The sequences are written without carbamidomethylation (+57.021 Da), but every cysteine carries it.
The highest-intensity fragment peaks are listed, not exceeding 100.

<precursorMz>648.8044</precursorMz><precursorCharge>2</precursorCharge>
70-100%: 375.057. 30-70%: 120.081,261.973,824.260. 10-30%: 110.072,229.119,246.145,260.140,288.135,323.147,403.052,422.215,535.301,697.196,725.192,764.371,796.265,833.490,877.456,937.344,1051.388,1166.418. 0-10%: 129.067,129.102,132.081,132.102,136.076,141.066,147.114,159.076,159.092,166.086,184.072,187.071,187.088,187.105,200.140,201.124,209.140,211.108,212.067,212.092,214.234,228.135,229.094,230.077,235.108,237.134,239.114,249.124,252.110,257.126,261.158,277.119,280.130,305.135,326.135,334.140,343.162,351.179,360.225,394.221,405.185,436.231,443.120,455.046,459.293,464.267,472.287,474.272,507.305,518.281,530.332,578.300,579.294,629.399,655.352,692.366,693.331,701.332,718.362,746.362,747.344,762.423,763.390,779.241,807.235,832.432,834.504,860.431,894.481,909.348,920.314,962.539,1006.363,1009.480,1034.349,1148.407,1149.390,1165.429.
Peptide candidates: none found
Observed mass: 1295.594 Da

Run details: organism=Danio rerio. Digestion protease: trypsin. These are HCD spectra acquired on Q Exactive HF.